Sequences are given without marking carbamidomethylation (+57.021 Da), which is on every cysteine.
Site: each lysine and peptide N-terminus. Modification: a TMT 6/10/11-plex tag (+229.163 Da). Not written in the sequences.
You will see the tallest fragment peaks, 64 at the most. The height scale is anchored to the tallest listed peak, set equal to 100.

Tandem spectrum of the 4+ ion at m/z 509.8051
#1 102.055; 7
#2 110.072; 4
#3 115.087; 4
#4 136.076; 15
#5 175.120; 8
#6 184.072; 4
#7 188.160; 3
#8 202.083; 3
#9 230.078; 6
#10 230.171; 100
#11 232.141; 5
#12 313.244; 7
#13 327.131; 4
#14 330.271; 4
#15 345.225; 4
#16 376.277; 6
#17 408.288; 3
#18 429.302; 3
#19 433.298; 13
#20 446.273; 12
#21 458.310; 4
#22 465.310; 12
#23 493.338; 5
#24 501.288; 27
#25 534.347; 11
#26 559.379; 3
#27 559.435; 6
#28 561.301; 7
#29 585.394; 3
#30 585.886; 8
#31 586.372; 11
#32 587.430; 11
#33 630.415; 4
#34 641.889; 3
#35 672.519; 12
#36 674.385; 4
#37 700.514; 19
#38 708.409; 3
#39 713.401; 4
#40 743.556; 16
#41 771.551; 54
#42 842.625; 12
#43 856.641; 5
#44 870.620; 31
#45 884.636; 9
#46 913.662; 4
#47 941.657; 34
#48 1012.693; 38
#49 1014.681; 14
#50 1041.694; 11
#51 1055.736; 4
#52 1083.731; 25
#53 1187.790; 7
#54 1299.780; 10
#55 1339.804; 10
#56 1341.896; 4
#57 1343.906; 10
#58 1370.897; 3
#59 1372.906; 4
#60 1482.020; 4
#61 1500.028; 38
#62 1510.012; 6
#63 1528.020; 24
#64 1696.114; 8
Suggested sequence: LKAIEPNDYTGK (very strong)
Mods: only the fixed ones
Formula: C84[13C]12H157N18[15N]3O26
Mass error: -0.5 ppm
Explained intensity: 37%
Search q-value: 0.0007
Protein match: Gamma-glutamylcyclotransferase (GGCT, O75223)
Protein positions: 160-171
Taxon: Homo sapiens
Precursor neutral mass: 2035.191 Da
Fragment assignments: 102.055 -> Imm-E, 136.076 -> Imm-Y, 230.171 -> intact tag, 327.131 -> internal PND, 376.277 -> y1, 433.298 -> y2, 534.347 -> y3, 672.519 -> a2, 700.514 -> b2, 743.556 -> a3, 771.551 -> b3, 856.641 -> a4, 884.636 -> b4, 1339.804 -> b8

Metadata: Material from Homo sapiens was analysed. Conditions of this sample: strain: iPSC line with NKX2-1 GFP and SFTPC tdTomato reporters; material: iPSC-derived alveolar epithelial type 2 cells; genotype: doxycycline-inducible KRAS G12D in AAVS1; extract: whole proteome; tmt mix: doxycycline vs vehicle. Digestion protease: trypsin. For these measurements the instrument was Q Exactive HF-X. The software merged each recognised isotope cluster into one peak at charge 1.